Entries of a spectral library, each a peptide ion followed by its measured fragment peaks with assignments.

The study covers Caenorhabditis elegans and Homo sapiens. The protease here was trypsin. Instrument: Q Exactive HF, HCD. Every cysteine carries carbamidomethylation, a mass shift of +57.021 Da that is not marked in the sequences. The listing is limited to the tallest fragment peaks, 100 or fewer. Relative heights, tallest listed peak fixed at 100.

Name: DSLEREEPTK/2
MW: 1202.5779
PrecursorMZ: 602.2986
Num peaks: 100
84.045 19 imm(E-H2O)
84.082 46 imm(K-NH3)
86.097 72 imm(L/I)
87.056 9
88.040 10 a1
101.072 48
102.055 15 imm(E)
110.072 100
112.088 8 imm(R-NH3)
117.067 9
120.081 26
128.082 18
129.066 10
129.103 91 y1-H2O
130.087 59 y1-NH3
136.076 11
143.118 10
145.061 20
147.113 93 y1
155.093 12
157.098 9
158.093 12
159.077 10
162.088 11
169.097 9
171.113 15
173.129 11
175.072 18 a2
175.120 48
185.093 12
186.088 13
186.124 12
187.108 10
197.128 15
199.108 11
200.140 9
201.123 13
203.067 12 b2
203.103 8
204.134 8
214.119 17
215.140 25
228.134 13
234.146 8
244.093 7
244.166 29
248.161 15 y2
249.098 7
255.109 8
258.146 16
260.198 7
266.125 12
273.120 9
276.156 9
289.162 17
298.139 8 b3-H2O
327.204 17 y3-H2O
343.160 11
345.215 49 y3
362.185 11
380.196 13
389.243 9
428.254 18
456.245 8 y4-H2O
463.201 14
480.716 35
544.782 39 y9++
558.320 10
580.286 17
584.285 20
585.327 8
589.251 10
591.253 7
592.779 9
593.291 27 p-H2O++
632.302 7
654.257 10
655.246 13
695.311 19
730.337 9 b6
736.320 10
737.325 12
738.327 20
759.401 7 y6
801.332 8
802.320 15
806.345 10
823.372 29
831.385 20 a7
859.381 63 b7
864.382 7
865.387 14
866.384 23
888.441 9 y7
930.383 12
960.449 7
1013.469 10
1029.488 14 a9
1039.467 8 b9-H2O
1057.491 17 b9
Assignment confidence: confident

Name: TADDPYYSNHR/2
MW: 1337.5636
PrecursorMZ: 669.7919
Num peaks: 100
101.072 22
102.055 8
110.072 46 imm(H)
112.051 10
112.087 5 imm(R-NH3)
115.087 7
116.071 6
120.081 7
129.066 9
129.103 39
130.086 15
131.118 6
136.076 26 imm(Y)
145.097 93 a2
147.077 6
147.113 52
155.081 5 b2-H2O
156.077 6
169.097 5
171.076 8
171.113 5
173.092 70 b2
175.119 52 y1
185.092 9 internal DP-CO
187.071 9 internal AD
187.108 17
187.143 6
197.128 6
199.107 6
201.123 12
203.103 9
210.054 11
213.086 10 internal DP
214.119 6
214.155 5
215.140 6
225.122 5
228.135 6
229.118 13
233.128 23 internal PY-CO
240.134 6
242.150 23
243.109 5
244.166 11
251.151 7
253.094 9
253.130 9
257.124 5
258.145 17
261.124 18 internal PY
261.153 6
262.086 5
270.109 8 b3-H2O
274.138 8
276.158 26
279.101 5
288.118 24 b3
294.148 8
294.181 17
302.098 14 internal ADD
302.714 5
312.179 9 y2
326.170 5
328.116 7 internal DDP
337.187 5
338.181 5
339.185 5
355.199 5
370.208 8
375.225 32
376.152 8 internal DPY
377.113 15
385.137 7 b4-H2O
391.217 9
394.169 7
395.180 5
403.146 13 b4
409.203 9
410.204 10
411.196 10
426.220 9 y3
428.216 7
429.236 21
468.720 45 y7++
486.289 5
504.302 8
513.255 34 y4
526.232 6 y8++
530.325 6
541.301 8
605.303 29
651.307 16
652.283 6
676.316 51 y5
839.380 33 y6
919.405 10 y7-NH3
936.434 100 y7
1051.454 8 y8
1149.479 5
1166.485 14 y9
Assignment confidence: confident

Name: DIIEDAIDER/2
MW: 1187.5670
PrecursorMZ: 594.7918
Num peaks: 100
84.045 11 imm(E-H2O)
84.081 14
86.097 100 imm(L/I)
101.071 24
102.056 8 imm(E)
104.053 6
110.072 36
120.081 35
129.066 5
129.102 17
130.086 13
136.076 22
138.066 3
141.102 3
143.118 18
147.113 18
157.134 3
159.091 3
169.134 4
171.113 9
173.128 5
175.119 17 y1
183.112 7
183.149 7
187.108 3
187.145 8
191.118 3
195.075 3
197.129 8
199.181 8
201.088 3
201.123 61 a2
201.145 3
204.134 8
207.112 5
209.140 9
211.144 3
213.087 3
215.139 21
217.134 13
218.149 5
219.113 3
227.175 3
229.119 30 b2
231.098 7
237.134 5
241.082 4
243.133 6
244.165 4
245.077 4
245.128 7
249.159 6
253.094 3
258.108 5
258.145 4
259.091 4
260.197 3
272.172 22
274.187 4
276.154 3
297.118 4
299.171 7
304.161 26 y2
316.164 6
319.162 7
325.187 4
326.172 4
331.169 7
345.163 4
358.161 5 internal IED
372.193 3
373.282 3
419.185 4 y3
444.178 3
480.217 3
499.301 8
500.263 4
532.266 4 y4
557.258 3
568.345 3
603.311 11 y5
626.737 3
631.354 3
647.283 4
662.299 6
683.280 7
695.307 3
701.420 3
718.338 15 y6
759.395 5
775.382 3
776.379 4
816.448 3
829.374 3 y7-H2O
847.378 17 y7
872.484 3
889.467 3
943.517 5
960.463 13 y8
1090.587 3
Assignment confidence: confident

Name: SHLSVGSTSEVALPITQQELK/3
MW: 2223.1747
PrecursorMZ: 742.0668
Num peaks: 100
157.133 2
171.077 2 internal ST-H2O
171.113 3 internal VA
183.113 2 internal LS-H2O
183.149 17 internal LP-CO
189.088 3 internal ST
199.072 7 internal SE-H2O
201.125 3 internal LS
211.144 9 internal LP
215.139 2 internal IT
217.082 6 internal SE
225.098 11 b2
230.112 5 internal TQ
240.098 3
257.125 2 internal QQ
260.197 5 y2
294.182 3 internal PIT-H2O
300.120 2
312.193 5 internal PIT
314.098 3
332.110 3
338.182 9 b3
358.171 4 internal TQQ
367.186 2
369.139 2
371.188 2
376.192 3 b8-H2O++
386.167 2 internal QQE
389.241 3 y3
401.694 2
407.204 2 b4-H2O
410.701 12
419.707 7 b9-H2O++
425.217 6 b4
427.184 3
440.252 5 internal PITQ
457.277 2
463.251 3
466.218 3
469.770 3 y8-H2O++
475.223 9
478.775 24 y8++
479.284 7
484.228 17 b10-H2O++
487.214 5 internal TQQE
493.233 10 b10++
499.294 2
500.267 4 y4-NH3
506.272 9 b5-H2O
517.297 6 y4
518.294 2
524.285 6 b5
524.755 2
528.763 3
533.766 4 b11-H2O++
535.315 2 y9++
542.768 6 b11++
568.308 5 internal PITQQ
569.288 2
581.305 6 b6
582.300 2
600.298 2
628.330 3 y5-NH3
645.354 5 y5
650.327 2 b7-H2O
668.337 6 b7
679.346 2
680.330 2
691.375 2
697.351 11 internal PITQQE
733.361 3
746.406 28 y6
751.376 7 b8-H2O
769.381 7 b8
794.411 3
810.429 7
820.400 4
837.448 2
838.419 11
839.441 6
856.417 6 b9
859.491 9 y7
936.518 2
937.518 4
938.527 7 y8-H2O
949.438 2
956.542 100 y8
967.448 14 b10-H2O
985.459 38 b10
1042.463 3
1056.507 2
1066.506 2
1069.630 10 y9
1084.527 10 b11
1127.562 2
1137.557 4 b12-H2O
1140.668 8 y10
1155.565 25 b12
1239.728 2 y11
1268.649 6 b13
Assignment confidence: confident

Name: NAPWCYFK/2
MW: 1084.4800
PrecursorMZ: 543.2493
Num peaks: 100
84.045 16
84.081 13 imm(K-NH3)
86.097 100
87.056 5 a1
88.040 7
99.056 4
101.071 16
102.055 13
110.072 25
113.071 10
115.050 6
115.087 3
120.081 42 imm(F)
125.071 6
129.066 18
129.102 24 y1-H2O
130.065 6
130.087 13 y1-NH3
136.076 26 imm(Y)
141.066 23
141.102 4
143.118 4
147.077 8
147.113 26 y1
155.082 10
157.097 4
157.134 8
158.092 59 a2
159.092 10 imm(W)
169.098 3
170.060 4
173.128 5
175.119 27
177.103 9
183.112 5
183.149 6
185.092 10
185.129 7
185.165 4
186.087 13 b2
187.107 3
191.118 4
197.128 4
199.180 7
200.139 5
201.124 17
205.098 4
210.056 4
211.144 3
212.103 7
215.138 8
216.098 5
218.149 4
221.091 3
221.128 5
227.175 5
228.134 3
229.118 3
240.098 26
240.126 3
241.082 4
256.145 8
258.108 14
272.172 6
273.179 5
274.187 5
283.141 4 b3
283.202 7
284.136 10
294.180 9 y2
296.105 3
298.176 3
308.162 3
324.100 6
325.188 8
329.182 4
341.220 3
347.116 5
353.183 13
370.244 3
387.271 4
431.232 4
444.170 16 internal PWC
450.707 18 y6++
457.246 9 y3
469.795 3
515.327 5
516.222 3
602.363 36
607.231 6 internal PWCY
617.279 14 y4
715.448 27
726.306 3
772.491 4
787.447 4
803.353 17 y5
804.369 3
828.530 21
900.401 14 y6
987.484 4
Assignment confidence: confident